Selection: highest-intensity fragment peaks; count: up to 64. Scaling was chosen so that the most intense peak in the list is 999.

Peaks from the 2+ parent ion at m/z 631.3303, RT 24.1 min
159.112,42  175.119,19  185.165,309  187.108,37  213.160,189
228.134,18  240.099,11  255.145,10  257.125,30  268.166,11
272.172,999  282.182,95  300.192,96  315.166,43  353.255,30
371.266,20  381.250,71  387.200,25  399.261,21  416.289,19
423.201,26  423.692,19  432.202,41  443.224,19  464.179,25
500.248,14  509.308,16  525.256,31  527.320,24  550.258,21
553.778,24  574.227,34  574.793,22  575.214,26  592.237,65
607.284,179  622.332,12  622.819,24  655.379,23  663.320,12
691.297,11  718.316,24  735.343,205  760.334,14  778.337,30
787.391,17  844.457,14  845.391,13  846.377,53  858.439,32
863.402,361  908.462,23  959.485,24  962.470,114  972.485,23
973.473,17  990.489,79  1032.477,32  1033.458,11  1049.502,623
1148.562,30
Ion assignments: y(1)+ +R (175.119) | y(2)+ +P (272.172) | y(3)+ +D (387.200) | y(4)+ +Y (550.258) | y(5)+ +G (607.284) | y(6)+ +Q (735.343) | y(7)+ +Q (863.402) | y(7)++ (432.202) | y(8)+ +V (962.470) | y(9)+ +S (1049.502) | y(9)++ (525.256) | y(10)+ +V (1148.562) | y(10)++ (574.793) | b(2)+ +LV (213.160) | b(3)+ +S (300.192) | b(4)+ +V (399.261) | b(5)+ +Q (527.320) | b(6)+ +Q (655.379) | b(9)+ +GYD (990.489) | y(2)-NH3+ (255.145) | y(6)-NH3+ (718.316) | y(7)-H2O+ (845.391) | y(7)-NH3+ (846.377) | y(7)-H2O++ (423.201) | y(7)-NH3++ (423.692) | y(9)-NH3+ (1032.477) | b(3)-H2O+ (282.182) | b(4)-H2O+ (381.250) | b(5)-H2O+ (509.308) | b(8)-NH3+ (858.439) | b(9)-H2O+ (972.485) | a(2)+ (185.165) | a(4)+ (371.266) | precursor-NH3++ (622.819) | int VS-CO (159.112) | int VS (187.108) | int VQ (228.134) | int QQ (257.125) | int SVQ (315.166) | int SVQQ (443.224) | int QGYD (464.179)
Match: LVSVQQGYDPR, 99%
Elemental formula: C55H88N16O18
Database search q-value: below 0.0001
Protein: Acetophenone carboxylase gamma subunit (apc3, A0A0D8FV97)
Stretches of unproven order: none

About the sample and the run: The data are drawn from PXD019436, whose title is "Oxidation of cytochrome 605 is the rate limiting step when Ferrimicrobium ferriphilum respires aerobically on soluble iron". This one is from Ferrimicrobium acidiphilum DSM 19497. Experimental condition: strain: DSM 19497; material: cells. Cleaved with trypsin. The instrument was Orbitrap Fusion, and the fragmentation method was HCD.